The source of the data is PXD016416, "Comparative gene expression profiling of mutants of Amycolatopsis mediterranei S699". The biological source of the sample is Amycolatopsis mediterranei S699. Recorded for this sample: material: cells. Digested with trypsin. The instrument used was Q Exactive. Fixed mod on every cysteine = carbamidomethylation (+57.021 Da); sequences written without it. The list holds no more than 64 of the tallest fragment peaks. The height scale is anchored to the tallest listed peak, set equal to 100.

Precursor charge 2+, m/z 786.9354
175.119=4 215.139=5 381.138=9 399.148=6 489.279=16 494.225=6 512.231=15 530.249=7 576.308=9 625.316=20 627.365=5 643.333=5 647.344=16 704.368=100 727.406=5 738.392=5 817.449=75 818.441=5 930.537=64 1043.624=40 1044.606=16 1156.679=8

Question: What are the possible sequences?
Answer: EGETLLLLGASGTVGR 0.99

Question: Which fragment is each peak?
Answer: 175.12 y1 | 215.14 internal TL | 399.15 b4-H2O | 489.28 y5 | 512.23 b5-H2O | 530.25 b5 | 576.31 y6 | 625.32 b6-H2O | 643.33 b6 | 647.34 y7 | 704.37 y8 | 738.39 b7-H2O | 817.45 y9 | 930.54 y10 | 1043.62 y11

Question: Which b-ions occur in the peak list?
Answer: b5 and b6.

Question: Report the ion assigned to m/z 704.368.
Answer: m/z 704.368 is assigned as y8, that is, the last 8 residues (GASGTVGR), charge 1+.